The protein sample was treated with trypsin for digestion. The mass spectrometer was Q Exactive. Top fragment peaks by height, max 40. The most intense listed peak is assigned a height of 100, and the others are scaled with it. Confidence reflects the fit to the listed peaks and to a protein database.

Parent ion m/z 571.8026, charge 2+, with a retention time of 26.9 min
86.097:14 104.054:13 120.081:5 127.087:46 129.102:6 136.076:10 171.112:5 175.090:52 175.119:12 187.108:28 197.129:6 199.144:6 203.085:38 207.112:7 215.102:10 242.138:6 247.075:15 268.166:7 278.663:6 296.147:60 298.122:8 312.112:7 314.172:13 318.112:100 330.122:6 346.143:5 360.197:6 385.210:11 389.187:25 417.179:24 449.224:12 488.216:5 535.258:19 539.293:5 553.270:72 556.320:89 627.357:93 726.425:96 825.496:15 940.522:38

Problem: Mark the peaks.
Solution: imm(M) at 104.054 | internal-VA at 171.112 | a2 at 175.090 | y1 at 175.119 | internal-DV-CO at 187.108 | internal-PV at 197.129 | internal-VV at 199.144 | b2 at 203.085 | internal-DV at 215.102 | internal-MD at 247.075 | internal-VAP at 268.166 | y6^2+ at 278.663 | internal-DVV at 314.172 | b3 at 318.112 | internal-MDV at 346.143 | y4 at 360.197 | internal-DVVA at 385.210 | a4 at 389.187 | b4 at 417.179 | y6-NH3 at 539.293 | y6 at 556.320 | y7 at 627.357 | y8 at 726.425 | y9 at 825.496 | y10 at 940.522

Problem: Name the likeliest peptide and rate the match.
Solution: AMDVVAPVAGGR
Match probability: 99%
Competing matches: -

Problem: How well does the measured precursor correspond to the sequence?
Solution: Taking 571.8030 as the calculated m/z, the error equals -0.6 ppm.

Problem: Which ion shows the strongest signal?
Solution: m/z 318.112 is labelled b3, which refers to the first 3 residues (AMD), charge 1+.

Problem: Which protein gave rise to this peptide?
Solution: Methyl-accepting chemotaxis protein (MXAN_6027, Q1CZL1), residues 145 to 156.

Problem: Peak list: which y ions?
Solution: y1, y4, y6, y7, y8, y9 and y10.